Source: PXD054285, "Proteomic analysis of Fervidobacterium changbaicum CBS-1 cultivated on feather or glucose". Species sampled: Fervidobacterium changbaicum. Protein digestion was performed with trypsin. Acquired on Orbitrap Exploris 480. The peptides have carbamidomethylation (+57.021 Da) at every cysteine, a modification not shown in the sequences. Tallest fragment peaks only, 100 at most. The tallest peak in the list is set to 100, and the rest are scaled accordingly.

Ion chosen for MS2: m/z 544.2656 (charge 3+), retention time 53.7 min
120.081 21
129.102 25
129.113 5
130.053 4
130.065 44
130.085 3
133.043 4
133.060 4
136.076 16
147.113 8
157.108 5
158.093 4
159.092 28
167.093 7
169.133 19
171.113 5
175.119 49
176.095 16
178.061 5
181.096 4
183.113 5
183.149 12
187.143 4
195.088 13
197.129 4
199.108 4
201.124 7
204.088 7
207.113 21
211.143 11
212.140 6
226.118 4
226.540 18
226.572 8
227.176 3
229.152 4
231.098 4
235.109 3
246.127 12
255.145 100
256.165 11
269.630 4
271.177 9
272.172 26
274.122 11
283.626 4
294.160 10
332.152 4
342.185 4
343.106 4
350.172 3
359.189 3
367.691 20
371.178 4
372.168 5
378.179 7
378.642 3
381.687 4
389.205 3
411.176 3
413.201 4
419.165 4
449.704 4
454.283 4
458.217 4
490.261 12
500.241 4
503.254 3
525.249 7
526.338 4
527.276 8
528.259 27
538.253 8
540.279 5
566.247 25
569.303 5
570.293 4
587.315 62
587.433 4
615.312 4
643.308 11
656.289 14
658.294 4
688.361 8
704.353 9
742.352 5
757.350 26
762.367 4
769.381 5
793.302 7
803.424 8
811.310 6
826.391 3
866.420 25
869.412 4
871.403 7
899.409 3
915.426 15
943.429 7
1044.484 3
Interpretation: DRELENWTPTVDR
How sure: 99%
PTMs: none
Chemical formula: C69H107N21O25
Mass error: +0.2 ppm
Share of listed intensity explained: 24%
Backbone bonds with an ion: 6 of 12
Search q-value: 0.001
Protein match: Reverse gyrase (rgy, A0ABX5QV74)
Protein positions: 437-449
Measured neutral mass: 1629.775 Da
Residues whose order the peaks leave open: D1-E5, T10-D12
Annotation: 129.113: Imm-R; 157.108: y1-H2O; 158.093: y1-NH3; 159.092: Imm-W; 175.119: y1; 294.160: y5^2; 413.201: PTVD internal; 490.261: y4; 538.253: precursor-H2O^3; 569.303: y5-H2O; 570.293: y5-NH3; 587.315: y5; 615.312: a5; 643.308: b5; 688.361: y6; 757.350: b6; 943.429: b7; 1044.484: b8
Probably co-isolated: GHSFHPVPIMFCAK [z=3] - 147.113: y1; 195.088: b2; 378.179: y3; 525.249: y4; 566.247: b5; 656.289: y5; 762.367: b7